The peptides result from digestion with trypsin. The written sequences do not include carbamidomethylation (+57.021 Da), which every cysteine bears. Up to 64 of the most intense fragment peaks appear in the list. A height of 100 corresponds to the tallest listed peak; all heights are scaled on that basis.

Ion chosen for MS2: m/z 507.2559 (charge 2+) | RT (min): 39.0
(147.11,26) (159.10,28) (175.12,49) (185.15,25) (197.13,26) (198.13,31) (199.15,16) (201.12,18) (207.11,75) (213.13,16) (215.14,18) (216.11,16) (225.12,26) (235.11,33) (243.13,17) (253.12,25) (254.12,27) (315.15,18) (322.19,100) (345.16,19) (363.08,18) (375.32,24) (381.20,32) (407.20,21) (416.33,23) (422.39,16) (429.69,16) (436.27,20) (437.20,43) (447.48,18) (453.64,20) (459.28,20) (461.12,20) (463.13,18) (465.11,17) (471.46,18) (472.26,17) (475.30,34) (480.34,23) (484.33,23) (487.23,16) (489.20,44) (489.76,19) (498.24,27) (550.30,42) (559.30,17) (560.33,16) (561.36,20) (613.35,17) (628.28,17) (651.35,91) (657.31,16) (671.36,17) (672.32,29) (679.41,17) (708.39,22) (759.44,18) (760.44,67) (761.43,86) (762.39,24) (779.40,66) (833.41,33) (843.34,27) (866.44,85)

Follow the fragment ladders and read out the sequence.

At charge 2+, a precursor m/z of 507.2559 gives a neutral mass of 1012.497 Da.

y series, reading in from the C-terminus, initial value water plus a proton (19.018):
y1 175.12: +156.10 = R
y2 322.19: +147.07 = F
y4 550.30: +228.11 = a gap consistent with D + L/I, or E + V, or M + P
y5 651.35: +101.05 = T
y6 779.40: +128.05 = Q
y7 866.44: +87.04 = S
Last y ion to whole peptide (MH+): 147.06 = F

Reading, N- to C-terminus: FSQT[228.11 Da]FR (unresolved stretches are given as masses).

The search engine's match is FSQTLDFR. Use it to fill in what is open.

The gap of 228.11 is LD, calculated 228.111.
The whole peptide comes to 1012.498 Da, against 1012.497 measured.

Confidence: very strong, 99%
Assigned peaks: 175.12 y(1)+, 207.11 a(2)+, 235.11 b(2)+, 322.19 y(2)+, 345.16 b(3)-H2O+, 381.20 y(6)-H2O++, 550.30 y(4)+, 651.35 y(5)+, 779.40 y(6)+, 866.44 y(7)+